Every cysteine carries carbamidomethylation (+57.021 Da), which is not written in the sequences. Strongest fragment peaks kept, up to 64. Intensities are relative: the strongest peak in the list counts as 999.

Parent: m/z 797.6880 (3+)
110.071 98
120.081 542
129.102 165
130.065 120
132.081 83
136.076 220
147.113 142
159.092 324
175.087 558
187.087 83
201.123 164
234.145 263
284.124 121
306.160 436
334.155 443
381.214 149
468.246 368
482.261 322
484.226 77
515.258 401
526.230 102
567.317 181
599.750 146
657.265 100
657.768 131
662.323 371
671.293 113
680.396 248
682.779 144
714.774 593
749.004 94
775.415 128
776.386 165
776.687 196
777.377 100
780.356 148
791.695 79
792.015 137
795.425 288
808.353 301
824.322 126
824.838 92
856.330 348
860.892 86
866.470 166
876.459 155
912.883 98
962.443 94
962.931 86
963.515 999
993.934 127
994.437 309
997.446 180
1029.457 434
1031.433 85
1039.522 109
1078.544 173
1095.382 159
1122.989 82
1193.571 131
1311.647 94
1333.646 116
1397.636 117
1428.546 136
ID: FWAHEHWGM[+15.9949]DDPADIVSFSK (99%)
Modified residues: oxidation on M9; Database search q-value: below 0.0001; Observed mass: 2390.042 Da; Order taken from the database: F1-W2, H4-E5
Ion assignments:
* 147.113 = y(1)+
* 234.145 = y(2)+
* 381.214 = y(3)+
* 468.246 = y(4)+
* 567.317 = y(5)+
* 680.396 = y(6)+
* 795.425 = y(7)+
* 866.470 = y(8)+
* 963.515 = y(9)+
* 482.261 = y(9)++
* 1078.544 = y(10)+
* 1193.571 = y(11)+
* 1397.636 = y(13)+
* 860.892 = y(15)++
* 993.934 = y(17)++
* 1029.457 = y(18)++
* 334.155 = b(2)+
* 671.293 = b(5)+
* 808.353 = b(6)+
* 994.437 = b(7)+
* 526.230 = b(8)++
* 599.750 = b(9)++
* 657.265 = b(10)++
* 1428.546 = b(11)+
* 714.774 = b(11)++
* 856.330 = b(14)++
* 912.883 = b(15)++
* 1122.989 = b(19)++
* 129.102 = y(1)-H2O+
* 306.160 = a(2)+
* 780.356 = a(6)+
* 791.695 = parent-H2O+++
* 792.015 = parent-NH3+++
* 284.124 = int. DPA
* 110.071 = Imm-H
* 120.081 = Imm-F
* 159.092 = Imm-W
* 657.768 = b(10)++ isotope
Looks chimeric with: EVQTINSHAVNGVYTIFPAGDR/3 at m/z 796.73, with y(5)+ 515.258, y(6)+ 662.323, y(7)+ 775.415, y(8)+ 876.459, y(9)+ 1039.522

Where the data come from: Biological source: Scophthalmus maximus. Sample conditions: material: liver lipid droplets; time: 48 hours post-injection; treatment: PBS injection (control). enzyme=trypsin. The instrument in this experiment was Q Exactive HF; ions were fragmented by HCD.